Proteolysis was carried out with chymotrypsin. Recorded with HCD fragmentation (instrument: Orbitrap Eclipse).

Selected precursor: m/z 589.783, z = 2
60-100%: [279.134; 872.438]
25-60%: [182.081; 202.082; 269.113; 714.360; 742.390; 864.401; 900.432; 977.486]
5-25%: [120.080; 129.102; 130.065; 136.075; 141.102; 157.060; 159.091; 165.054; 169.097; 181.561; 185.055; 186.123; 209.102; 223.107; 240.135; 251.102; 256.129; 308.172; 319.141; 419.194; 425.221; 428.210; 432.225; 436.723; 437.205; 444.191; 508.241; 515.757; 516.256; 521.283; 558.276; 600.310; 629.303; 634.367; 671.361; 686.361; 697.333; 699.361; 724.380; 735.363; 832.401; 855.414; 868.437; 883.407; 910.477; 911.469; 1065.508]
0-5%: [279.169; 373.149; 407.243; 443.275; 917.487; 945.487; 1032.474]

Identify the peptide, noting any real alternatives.
* SNIERNWPY (prob. 99%)

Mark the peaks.
182.081: y1+, 279.134: y2+, 735.363: y5+, 864.401: y6+, 977.486: y7+, 202.082: b2+, 600.310: b5+, 714.360: b6+, 900.432: b7+, 185.055: b2-NH3+, 697.333: b6-NH3+, 883.407: b7-NH3+, 686.361: a6+, 872.438: a7+, 136.075: Y immonium, 159.091: W immonium
Probable second peptide in the scan: AHVVNLADGNGNTALHY [z=3] - 209.102: b2+, 308.172: b3+, 319.141: y2+, 407.243: b4+, 432.225: y3+, 521.283: b5+, 634.367: b6+